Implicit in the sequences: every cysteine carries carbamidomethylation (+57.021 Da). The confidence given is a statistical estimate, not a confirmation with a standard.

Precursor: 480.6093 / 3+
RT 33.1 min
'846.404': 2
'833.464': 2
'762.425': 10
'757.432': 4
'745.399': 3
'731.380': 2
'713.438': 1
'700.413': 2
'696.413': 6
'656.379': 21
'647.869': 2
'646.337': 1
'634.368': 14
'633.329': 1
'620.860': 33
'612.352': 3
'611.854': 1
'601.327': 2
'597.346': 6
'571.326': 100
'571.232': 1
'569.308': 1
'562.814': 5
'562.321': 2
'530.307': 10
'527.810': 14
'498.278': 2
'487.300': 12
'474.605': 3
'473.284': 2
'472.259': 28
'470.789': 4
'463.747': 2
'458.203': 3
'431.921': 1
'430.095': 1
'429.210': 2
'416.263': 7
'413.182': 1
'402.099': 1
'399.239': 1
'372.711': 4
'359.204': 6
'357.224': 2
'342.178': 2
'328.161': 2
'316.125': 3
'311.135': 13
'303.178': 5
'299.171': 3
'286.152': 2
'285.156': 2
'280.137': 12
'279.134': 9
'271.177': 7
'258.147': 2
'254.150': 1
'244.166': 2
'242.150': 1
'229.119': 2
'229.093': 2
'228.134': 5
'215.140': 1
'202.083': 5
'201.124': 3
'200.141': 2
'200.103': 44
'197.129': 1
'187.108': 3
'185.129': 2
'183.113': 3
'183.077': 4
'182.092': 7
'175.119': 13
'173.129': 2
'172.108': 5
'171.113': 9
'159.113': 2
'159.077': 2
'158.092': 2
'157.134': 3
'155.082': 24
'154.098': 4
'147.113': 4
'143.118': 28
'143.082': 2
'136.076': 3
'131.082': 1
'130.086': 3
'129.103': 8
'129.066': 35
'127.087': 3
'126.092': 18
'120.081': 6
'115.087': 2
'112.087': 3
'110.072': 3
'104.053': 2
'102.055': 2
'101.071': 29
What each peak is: 101.071 (a2), 112.087 (imm(R-NH3)), 115.087 (int. AA-CO), 129.066 (b2), 143.082 (int. AA), 143.118 (int. AV-CO), 158.092 (y1-NH3), 159.113 (int. VS-CO), 171.113 (int. AV), 172.108 (a3), 175.119 (y1), 182.092 (b3-H2O), 187.108 (int. VS), 200.103 (b3), 200.141 (int. NI-CO), 202.083 (int. SN), 228.134 (int. NI), 229.093 (int. NN), 242.150 (int. AAV), 258.147 (int. AVS), 271.177 (a4), 299.171 (b4), 316.125 (int. SNN), 342.178 (y3-NH3), 357.224 (y6++), 359.204 (y3), 429.210 (int. SNNI), 470.789 (y8++), 474.605 (parent-H2O+++), 498.278 (y4-NH3), 527.810 (y9++), 562.321 (y10-H2O++), 562.814 (y10-NH3++), 571.326 (y10++), 597.346 (y5-NH3), 611.854 (y11-H2O++), 612.352 (y11-NH3++), 620.860 (y11++), 647.869 (y12-NH3++), 656.379 (y12++), 696.413 (y6-NH3), 713.438 (y6)
Sequence: GAAVSNNIVVRPSR, secure
Theoretical neutral mass: 1438.8005 Da; From protein: Neuronal cell adhesion molecule (Nrcam, Q810U4); Species: Mus musculus; Precursor neutral mass: 1438.806 Da; Residues whose order the peaks leave open: G1-A2, N7-I8, V9-R11, P12-S13

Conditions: Derived from Mus musculus. Sample conditions: material: brain tryptic digest; dose: 100 ng peptide injected. The digestion used trypsin. How were the spectra acquired? On Q Exactive, using HCD.